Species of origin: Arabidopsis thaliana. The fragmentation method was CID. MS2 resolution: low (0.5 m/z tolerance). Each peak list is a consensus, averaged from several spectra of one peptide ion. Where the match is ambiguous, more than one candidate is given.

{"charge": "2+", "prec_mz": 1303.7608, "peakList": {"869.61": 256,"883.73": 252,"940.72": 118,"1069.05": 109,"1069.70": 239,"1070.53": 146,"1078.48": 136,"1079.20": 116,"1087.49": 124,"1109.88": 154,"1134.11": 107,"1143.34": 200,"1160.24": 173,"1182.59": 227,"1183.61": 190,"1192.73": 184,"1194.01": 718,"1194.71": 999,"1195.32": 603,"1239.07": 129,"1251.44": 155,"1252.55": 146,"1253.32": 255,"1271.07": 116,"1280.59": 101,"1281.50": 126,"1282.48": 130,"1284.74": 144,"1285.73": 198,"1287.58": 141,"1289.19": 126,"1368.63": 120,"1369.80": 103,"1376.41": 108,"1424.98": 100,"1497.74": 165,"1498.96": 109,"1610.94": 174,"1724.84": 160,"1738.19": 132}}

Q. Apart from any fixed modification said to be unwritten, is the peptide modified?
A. Yes. On the peptide: an iTRAQ 8-plex tag on the N-terminus, an iTRAQ 8-plex tag on K13 and an iTRAQ 8-plex tag on K14.

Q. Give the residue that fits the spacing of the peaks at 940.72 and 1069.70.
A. Peak-to-peak difference 128.98; matches glutamate (E), residue mass 129.04.

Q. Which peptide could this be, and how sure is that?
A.
#1 (itraq8)-MAQYAAELWELLK(itraq8)K(itraq8): 99%

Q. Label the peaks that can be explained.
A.
ion	m/z
y2	883.73
y4	1109.88
y5	1239.07
y6	1424.98
y9	1738.19
b6	940.72
b7	1069.70
b8	1182.59
b10	1497.74
b11	1610.94
b5 or y9++	869.61
b7 13C	1070.53
b8 13C	1183.61

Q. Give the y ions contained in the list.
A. y2, y4, y5, y6 and y9.